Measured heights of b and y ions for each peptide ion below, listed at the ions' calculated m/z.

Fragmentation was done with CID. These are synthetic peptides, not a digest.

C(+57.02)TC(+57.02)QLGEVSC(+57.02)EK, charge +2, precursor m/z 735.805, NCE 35
	262.086; 4% [b2]
	276.155; 4% [y2]
	404.679; 4% [y7 2+]
	422.116; 8% [b3]
	436.186; 14% [y3]
	523.218; 56% [y4]
	525.250; 6% [y9 2+]
	550.175; 10% [b4]
	605.266; 21% [y10 2+]
	622.286; 33% [y5]
	655.789; 1% [y11 2+]
	663.259; 26% [b5]
	720.280; 7% [b6]
	751.329; 8% [y6]
	808.351; 100% [y7]
	849.323; 12% [b7]
	921.435; 32% [y8]
	948.391; 25% [b8]
	1035.423; 6% [b9]
	1049.493; 15% [y9]
	1195.454; 3% [b10]
	1209.524; 18% [y10]
	1324.497; 7% [b11]

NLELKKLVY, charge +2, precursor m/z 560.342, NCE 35
	182.081; 16% [y1]
	228.134; 46% [b2]
	281.150; 16% [y2]
	357.177; 44% [b3]
	382.257; 2% [y6 2+]
	394.234; 6% [y3]
	420.271; 5% [b7 2+]
	446.779; 30% [y7 2+]
	469.805; 100% [b8 2+]
	470.261; 37% [b4]
	503.321; 20% [y8 2+]
	522.329; 18% [y4]
	598.356; 2% [b5]
	650.424; 27% [y5]
	726.451; 13% [b6]
	763.508; 41% [y6]
	839.535; 23% [b7]
	892.550; 55% [y7]
	938.603; 26% [b8]

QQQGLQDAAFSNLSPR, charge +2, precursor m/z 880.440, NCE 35
	272.172; 26% [y2]
	359.204; 47% [y3]
	472.288; 16% [y4]
	539.270; 11% [y10 2+]
	555.289; 5% [b5]
	586.331; 32% [y5]
	673.363; 95% [y6]
	683.347; 5% [b6]
	752.381; 32% [y14 2+]
	798.374; 11% [b7]
	816.410; 11% [y15 2+]
	820.431; 100% [y7]
	869.411; 5% [b8]
	891.468; 63% [y8]
	940.448; 16% [b9]
	962.505; 53% [y9]
	1077.532; 63% [y10]
	1087.517; 16% [b10]
	1174.549; 5% [b11]
	1205.591; 63% [y11]
	1288.592; 5% [b12]
	1318.675; 5% [y12]
	1375.696; 26% [y13]
	1401.676; 16% [b13]
	1488.708; 16% [b14]
	1503.755; 16% [y14]

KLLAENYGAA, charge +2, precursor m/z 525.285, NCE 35
	161.092; 2% [y2]
	218.114; 2% [y3]
	242.186; 1% [b2]
	278.179; 2% [b5 2+]
	355.270; 9% [b3]
	381.177; 6% [y4]
	416.732; 2% [b7 2+]
	426.307; 16% [b4]
	445.243; 12% [b8 2+]
	480.761; 100% [b9 2+]
	495.220; 11% [y5]
	555.350; 14% [b5]
	624.262; 10% [y6]
	669.393; 7% [b6]
	695.299; 13% [y7]
	808.384; 5% [y8]
	832.456; 21% [b7]
	889.478; 19% [b8]
	960.515; 18% [b9]

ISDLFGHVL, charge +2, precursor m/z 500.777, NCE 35
	201.123; 17% [b2]
	231.170; 3% [y2]
	316.150; 19% [b3]
	343.205; 8% [y6 2+]
	368.229; 5% [y3]
	385.695; 11% [b7 2+]
	400.719; 16% [y7 2+]
	425.251; 49% [y4]
	429.234; 26% [b4]
	435.229; 100% [b8 2+]
	444.235; 23% [y8 2+]
	572.319; 52% [y5]
	576.303; 22% [b5]
	633.324; 2% [b6]
	685.403; 13% [y6]
	770.383; 5% [b7]
	800.430; 47% [y7]
	869.452; 8% [b8]
	887.462; 18% [y8]